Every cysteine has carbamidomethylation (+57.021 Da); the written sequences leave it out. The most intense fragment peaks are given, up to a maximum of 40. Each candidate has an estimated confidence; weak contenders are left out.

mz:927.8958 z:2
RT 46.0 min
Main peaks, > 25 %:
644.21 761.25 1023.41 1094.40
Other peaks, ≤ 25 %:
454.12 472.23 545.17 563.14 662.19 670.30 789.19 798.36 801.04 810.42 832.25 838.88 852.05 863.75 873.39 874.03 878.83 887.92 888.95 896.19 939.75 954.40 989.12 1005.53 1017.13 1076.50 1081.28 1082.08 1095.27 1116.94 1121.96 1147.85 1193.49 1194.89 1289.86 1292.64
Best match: [+27.9949]-CICTVVAPQQTM[+15.9949]CSR - 35%; alternatively CICT[+27.9949]VVAPQQTM[+15.9949]CSR - 5%
Positional isomers that this scan does not fully resolve.
Observed mass: 1853.777 Da
Peak annotations (first sequence): y5 = 670.30, y6 = 798.36, y8 = 1023.41, y9 = 1094.40, y10 = 1193.49, y11 = 1292.64, b4 = 563.14, b5 = 662.19, b6 = 761.25, b7 = 832.25, b4-H2O = 545.17, b5-H2O = 644.21, y9 M+1 = 1095.27

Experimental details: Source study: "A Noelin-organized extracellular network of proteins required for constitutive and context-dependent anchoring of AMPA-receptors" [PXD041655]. The study covers Mus musculus and Rattus norvegicus. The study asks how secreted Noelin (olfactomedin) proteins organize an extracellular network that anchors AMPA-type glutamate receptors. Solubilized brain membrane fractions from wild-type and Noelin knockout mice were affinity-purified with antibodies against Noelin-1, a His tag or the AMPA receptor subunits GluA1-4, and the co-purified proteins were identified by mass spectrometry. Sample conditions: method: Orbitrap Elite, nanoLC-MS/MS, CID top-10, positive; genotype: wild type; treatment: affinity purification with anti-His-tag antibody. Protease used: trypsin. MS2 fragmentation method: CID. Fragment tolerance: 0.5 m/z.